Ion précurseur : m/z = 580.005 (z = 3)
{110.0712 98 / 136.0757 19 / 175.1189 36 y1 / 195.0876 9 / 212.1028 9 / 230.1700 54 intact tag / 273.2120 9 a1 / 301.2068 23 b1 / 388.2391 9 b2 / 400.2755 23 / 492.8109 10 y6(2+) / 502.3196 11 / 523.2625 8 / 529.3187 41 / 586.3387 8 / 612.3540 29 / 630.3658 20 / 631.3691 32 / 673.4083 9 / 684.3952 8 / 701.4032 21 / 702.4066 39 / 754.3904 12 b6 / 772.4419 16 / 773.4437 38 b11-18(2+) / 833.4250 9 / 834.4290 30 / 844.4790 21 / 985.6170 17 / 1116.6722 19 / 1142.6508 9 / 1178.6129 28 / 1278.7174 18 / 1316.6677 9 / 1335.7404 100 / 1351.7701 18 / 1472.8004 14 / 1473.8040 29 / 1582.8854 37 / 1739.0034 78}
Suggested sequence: [TMT6plex]-ASPPGDLQNPK[TMT6plex]R
Confidence: probable, 90%
Modifications: a TMT 6/10/11-plex tag on the N-terminus and a TMT 6/10/11-plex tag on K11
Monoisotopic mass: 1736.9939 Da
Bonds covered: 4 of 11
From protein: DNA fragmentation factor subunit alpha (DFFA, O00273)
Residues: 314-325
Measured neutral mass: 1736.993 Da
Order not shown by the fragments: P3-D6, L7-K11

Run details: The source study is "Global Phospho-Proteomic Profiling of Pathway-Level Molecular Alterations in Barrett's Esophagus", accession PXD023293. Taxonomy: Homo sapiens. Conditions of this sample: material: esophageal biopsy; multiplexed: Barrett's esophagus, paired adjacent normal and non-Barrett's control biopsies. The proteins underwent trypsin digestion. Analysis was carried out on Q Exactive HF-X. Peaks come from MaxQuant's processed lists, in which most multiply charged fragments are given as 1+.